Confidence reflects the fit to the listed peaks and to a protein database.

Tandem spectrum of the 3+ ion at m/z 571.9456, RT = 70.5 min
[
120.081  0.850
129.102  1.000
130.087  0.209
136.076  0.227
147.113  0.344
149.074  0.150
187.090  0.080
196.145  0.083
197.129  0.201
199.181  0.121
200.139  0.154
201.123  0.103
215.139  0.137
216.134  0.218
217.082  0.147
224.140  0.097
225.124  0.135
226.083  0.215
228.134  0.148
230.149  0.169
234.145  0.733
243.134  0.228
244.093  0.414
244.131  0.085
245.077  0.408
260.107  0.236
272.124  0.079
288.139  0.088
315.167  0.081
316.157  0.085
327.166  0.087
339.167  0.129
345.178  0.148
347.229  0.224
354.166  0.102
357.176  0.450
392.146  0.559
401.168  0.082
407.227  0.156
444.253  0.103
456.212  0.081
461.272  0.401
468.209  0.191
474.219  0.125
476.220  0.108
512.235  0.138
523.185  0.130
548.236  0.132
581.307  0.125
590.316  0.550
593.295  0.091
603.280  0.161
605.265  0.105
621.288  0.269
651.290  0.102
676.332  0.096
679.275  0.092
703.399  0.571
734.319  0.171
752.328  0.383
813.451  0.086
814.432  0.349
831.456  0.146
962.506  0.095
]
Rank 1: TKDEFMMQLENLSK
Confidence: 0.99
Modified residues: none
Theoretical neutral mass: 1712.8113 Da
Matched intensity: 81%
Taxon: Treponema denticola
Neutral mass: 1712.815 Da
Interpreted peaks: 147.113 is y1, 234.145 is y2, 347.229 is y3, 461.272 is y4, 590.316 is y5, 703.399 is y6, 831.456 is y7, 962.506 is y8, 230.149 is b2, 345.178 is b3, 474.219 is b4, 621.288 is b5, 752.328 is b6, 129.102 is y1-H2O, 130.087 is y1-NH3, 216.134 is y2-H2O, 813.451 is y7-H2O, 814.432 is y7-NH3, 407.227 is y7-H2O^2, 327.166 is b3-H2O, 456.212 is b4-H2O, 603.280 is b5-H2O, 734.319 is b6-H2O, 593.295 is a5, 200.139 is int NL-CO, 201.123 is int LS, 215.139 is int LE-CO, 217.082 is int DE-CO, 225.124 is int LE-H2O, 226.083 is int EN-H2O, 228.134 is int NL, 243.134 is int LE, 244.093 is int EN, 244.131 is int KD, 245.077 is int DE, 260.107 is int MQ, 315.167 is int NLS, 339.167 is int LEN-H2O, 357.176 is int LEN, 392.146 is int DEF, 523.185 is int DEFM, 120.081 is F immonium

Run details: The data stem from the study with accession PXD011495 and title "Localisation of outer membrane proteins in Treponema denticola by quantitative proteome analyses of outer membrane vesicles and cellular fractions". This one is from Treponema denticola ATCC 35405. Cleaved with trypsin. Fragment spectra were generated by HCD and measured on Q Exactive.